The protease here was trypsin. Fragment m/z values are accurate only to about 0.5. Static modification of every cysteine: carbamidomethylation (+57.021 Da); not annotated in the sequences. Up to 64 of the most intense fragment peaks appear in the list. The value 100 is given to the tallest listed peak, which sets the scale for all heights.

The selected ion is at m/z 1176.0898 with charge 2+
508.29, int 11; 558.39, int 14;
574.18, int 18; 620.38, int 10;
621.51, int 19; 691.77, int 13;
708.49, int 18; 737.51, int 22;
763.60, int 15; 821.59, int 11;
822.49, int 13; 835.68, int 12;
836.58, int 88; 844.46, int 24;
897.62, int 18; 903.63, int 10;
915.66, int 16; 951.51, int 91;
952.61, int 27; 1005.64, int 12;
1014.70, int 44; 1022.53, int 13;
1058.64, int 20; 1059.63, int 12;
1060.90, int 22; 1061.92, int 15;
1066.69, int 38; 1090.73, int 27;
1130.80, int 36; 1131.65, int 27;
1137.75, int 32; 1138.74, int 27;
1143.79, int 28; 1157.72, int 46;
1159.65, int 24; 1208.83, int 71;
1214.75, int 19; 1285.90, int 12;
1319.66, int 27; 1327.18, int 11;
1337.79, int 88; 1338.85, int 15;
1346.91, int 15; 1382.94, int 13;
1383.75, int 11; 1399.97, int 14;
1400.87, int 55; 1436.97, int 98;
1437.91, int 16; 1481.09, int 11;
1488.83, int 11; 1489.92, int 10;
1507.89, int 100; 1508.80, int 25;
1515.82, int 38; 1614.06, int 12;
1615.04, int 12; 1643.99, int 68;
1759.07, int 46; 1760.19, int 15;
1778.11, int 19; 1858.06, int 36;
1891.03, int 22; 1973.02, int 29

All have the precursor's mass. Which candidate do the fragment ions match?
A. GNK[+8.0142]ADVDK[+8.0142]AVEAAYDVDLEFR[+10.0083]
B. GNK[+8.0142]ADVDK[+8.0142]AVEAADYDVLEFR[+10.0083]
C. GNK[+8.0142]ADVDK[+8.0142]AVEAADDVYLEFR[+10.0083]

Best fit: C
Compare the matched b and y ions: 24 for A, 25 for B and 29 for C.

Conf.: 0.99
Fragment annotation:
737.51,y5
836.58,y6
951.51,y7
1066.69,y8
1137.75,y9
1208.83,y10
1337.79,y11
1436.97,y12
1507.89,y13
1643.99,y14
822.49,y14++
1759.07,y15
1858.06,y16
1973.02,y17
1090.73,y19++
708.49,b7
844.46,b8
915.66,b9
1014.70,b10
1143.79,b11
1214.75,b12
1285.90,b13
1400.87,b14
1515.82,b15
1778.11,b17
1891.03,b18
897.62,b9-H2O
952.61,y7 iso1
1138.74,y9 iso1
1338.85,y11 iso1
1437.91,y12 iso1
1508.80,y13 iso1
1760.19,y15 iso1